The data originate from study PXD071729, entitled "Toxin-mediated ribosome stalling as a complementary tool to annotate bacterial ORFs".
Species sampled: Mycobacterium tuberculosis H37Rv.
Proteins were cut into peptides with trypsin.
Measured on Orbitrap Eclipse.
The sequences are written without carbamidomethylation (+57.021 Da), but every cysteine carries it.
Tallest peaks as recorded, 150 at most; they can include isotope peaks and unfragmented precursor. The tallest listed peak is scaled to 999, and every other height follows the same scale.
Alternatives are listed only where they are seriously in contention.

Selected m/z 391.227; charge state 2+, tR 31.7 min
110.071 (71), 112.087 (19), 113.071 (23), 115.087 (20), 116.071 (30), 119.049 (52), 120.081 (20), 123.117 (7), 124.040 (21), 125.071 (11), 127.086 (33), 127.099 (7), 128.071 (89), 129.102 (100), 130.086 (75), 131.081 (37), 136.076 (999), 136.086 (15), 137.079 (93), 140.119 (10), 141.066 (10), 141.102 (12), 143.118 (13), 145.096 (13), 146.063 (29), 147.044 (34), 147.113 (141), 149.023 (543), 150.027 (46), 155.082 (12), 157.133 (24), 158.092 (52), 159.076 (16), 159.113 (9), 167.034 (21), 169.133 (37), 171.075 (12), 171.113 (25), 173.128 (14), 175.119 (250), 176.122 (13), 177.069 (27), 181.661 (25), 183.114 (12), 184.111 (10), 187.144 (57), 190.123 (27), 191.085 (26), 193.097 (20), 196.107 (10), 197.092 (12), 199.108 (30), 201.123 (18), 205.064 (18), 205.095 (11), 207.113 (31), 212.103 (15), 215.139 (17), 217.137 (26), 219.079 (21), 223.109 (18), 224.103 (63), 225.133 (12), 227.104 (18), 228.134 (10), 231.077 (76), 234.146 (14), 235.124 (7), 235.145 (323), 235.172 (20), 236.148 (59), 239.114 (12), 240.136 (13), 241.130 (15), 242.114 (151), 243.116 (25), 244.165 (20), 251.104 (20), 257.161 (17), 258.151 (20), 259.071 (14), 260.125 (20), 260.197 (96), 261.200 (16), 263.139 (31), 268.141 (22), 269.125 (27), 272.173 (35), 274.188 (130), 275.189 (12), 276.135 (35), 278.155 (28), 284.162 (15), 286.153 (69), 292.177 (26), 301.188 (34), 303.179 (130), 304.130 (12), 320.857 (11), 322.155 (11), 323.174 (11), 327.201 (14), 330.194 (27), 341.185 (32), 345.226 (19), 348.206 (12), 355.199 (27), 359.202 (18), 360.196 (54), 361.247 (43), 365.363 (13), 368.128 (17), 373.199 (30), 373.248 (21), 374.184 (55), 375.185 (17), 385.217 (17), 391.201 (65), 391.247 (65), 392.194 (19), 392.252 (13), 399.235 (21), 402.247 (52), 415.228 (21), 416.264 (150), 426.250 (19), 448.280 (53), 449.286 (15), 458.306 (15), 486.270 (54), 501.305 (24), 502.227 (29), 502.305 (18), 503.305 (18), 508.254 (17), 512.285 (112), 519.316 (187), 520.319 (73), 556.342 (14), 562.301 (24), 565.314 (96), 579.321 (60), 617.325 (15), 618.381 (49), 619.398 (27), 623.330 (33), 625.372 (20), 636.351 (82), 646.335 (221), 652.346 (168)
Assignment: YVASTIK [very high, 99%]
Elemental formula: C36H60N8O11
Matched intensity: 35%
Cleavages seen: 6 of 6
From protein: Type II NADH:quinone oxidoreductase Ndh (ndh, P95160)
Protein's organism: Mycobacterium tuberculosis
Measured neutral mass: 780.439 Da
Assigned peaks: 129.10: y1-H2O, 130.09: y1-NH3, 136.08: immonium Y, 137.08: immonium Y 13C, 147.11: y1, 235.15: a2, 236.15: a2 13C, 242.11: AST-H2O internal, 243.12: AST-H2O internal 13C, 260.13: AST internal, 260.20: y2, 261.20: y2 13C, 263.14: b2, 361.25: y3, 448.28: y4, 449.29: y4 13C, 501.31: y5-H2O, 519.32: y5, 520.32: y5 13C, 617.33: b6-H2O, 618.38: y6